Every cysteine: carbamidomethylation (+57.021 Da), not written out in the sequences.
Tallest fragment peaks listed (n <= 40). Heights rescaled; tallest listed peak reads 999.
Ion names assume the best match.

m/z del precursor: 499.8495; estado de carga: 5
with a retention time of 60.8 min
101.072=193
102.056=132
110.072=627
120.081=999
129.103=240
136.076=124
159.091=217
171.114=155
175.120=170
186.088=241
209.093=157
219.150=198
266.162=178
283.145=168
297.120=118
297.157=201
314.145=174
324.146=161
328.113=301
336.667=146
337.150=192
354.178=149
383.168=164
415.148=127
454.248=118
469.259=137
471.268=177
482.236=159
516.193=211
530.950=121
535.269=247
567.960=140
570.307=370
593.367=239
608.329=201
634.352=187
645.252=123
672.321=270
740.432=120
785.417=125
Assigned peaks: y1 at 175.120; y4 at 535.269; y5 at 672.321; y5(2+) at 336.667; y6 at 785.417; y10(2+) at 570.307; y11(2+) at 634.352; y13(3+) at 530.950; b5 at 516.193; y4-CH4SO at 471.268; y5-CH4SO at 608.329; b6-H2O at 645.252; a2 at 171.114; int. HK at 266.162; int. WH at 324.146; int. PDD at 328.113; int. PDDS at 415.148; imm E at 102.056; imm H at 110.072; imm F at 120.081; imm W at 159.091
Match: TPDDSFLEWHKPASVLHNM[Oxidation]VR
Posterior probability: 90%
Calculated monoisotopic mass: 2494.2063 Da
Precursor mass error: +1.9 ppm
Bond coverage: 8 of 20

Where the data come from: The proteins were cleaved with trypsin. The spectra come from Q Exactive HF, and fragmentation was by HCD.